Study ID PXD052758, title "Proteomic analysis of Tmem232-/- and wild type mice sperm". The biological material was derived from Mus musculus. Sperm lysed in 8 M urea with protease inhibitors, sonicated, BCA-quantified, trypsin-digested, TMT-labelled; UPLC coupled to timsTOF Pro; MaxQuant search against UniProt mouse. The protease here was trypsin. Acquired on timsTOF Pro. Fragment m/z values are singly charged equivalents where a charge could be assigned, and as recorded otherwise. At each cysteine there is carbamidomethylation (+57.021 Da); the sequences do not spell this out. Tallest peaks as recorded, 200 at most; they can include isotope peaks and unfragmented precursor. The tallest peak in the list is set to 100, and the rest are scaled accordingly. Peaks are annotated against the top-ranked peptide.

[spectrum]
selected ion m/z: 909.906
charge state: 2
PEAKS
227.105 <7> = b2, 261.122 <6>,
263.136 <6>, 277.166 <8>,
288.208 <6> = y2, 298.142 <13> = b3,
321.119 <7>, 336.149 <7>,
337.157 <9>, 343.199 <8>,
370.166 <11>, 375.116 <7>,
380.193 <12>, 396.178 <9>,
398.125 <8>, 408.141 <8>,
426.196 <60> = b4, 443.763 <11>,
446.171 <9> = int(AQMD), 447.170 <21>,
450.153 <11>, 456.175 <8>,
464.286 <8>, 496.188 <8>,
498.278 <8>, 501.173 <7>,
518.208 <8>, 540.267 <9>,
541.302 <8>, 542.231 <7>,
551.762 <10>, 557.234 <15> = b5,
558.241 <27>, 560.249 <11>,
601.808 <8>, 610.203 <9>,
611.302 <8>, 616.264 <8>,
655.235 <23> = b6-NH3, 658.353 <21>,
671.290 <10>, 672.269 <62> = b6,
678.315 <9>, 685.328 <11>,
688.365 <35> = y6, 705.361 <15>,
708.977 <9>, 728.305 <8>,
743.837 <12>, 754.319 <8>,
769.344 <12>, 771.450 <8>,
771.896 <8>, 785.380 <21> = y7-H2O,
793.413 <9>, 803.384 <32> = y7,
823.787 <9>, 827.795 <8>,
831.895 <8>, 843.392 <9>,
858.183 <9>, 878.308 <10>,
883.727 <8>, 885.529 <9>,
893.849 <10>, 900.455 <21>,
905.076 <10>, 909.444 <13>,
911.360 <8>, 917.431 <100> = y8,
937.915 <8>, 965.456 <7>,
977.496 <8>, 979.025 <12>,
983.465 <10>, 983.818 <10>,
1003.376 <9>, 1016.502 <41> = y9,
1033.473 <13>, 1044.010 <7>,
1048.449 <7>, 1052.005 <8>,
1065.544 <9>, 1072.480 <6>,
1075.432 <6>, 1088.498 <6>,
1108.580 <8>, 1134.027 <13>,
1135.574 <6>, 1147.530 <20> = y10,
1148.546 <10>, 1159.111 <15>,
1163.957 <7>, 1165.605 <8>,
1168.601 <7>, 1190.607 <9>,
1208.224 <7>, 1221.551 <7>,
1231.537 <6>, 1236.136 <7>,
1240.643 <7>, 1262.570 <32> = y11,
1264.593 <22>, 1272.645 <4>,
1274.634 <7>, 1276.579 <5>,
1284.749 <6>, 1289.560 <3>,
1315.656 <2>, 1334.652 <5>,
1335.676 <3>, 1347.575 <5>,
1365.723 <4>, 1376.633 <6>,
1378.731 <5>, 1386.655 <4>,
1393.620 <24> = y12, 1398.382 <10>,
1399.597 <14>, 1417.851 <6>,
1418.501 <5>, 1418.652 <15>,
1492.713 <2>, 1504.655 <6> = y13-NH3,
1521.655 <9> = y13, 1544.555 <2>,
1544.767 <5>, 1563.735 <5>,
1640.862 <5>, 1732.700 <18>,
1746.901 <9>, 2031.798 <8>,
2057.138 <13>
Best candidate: (+26.02)-EAAQMDMVNDGVEDLR
ID confidence: 0.90
Other contenders: -
Modifications: an acetaldehyde adduct on the N-terminus; Explained intensity: 34%; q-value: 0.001; Source protein: Glutathione S-transferase P 1 (Gstp1, P19157); Location: 86-101; Species: Mus musculus; Observed mass: 1817.797 Da; Order taken from the database: E1-A2, G11-D14, L15-R16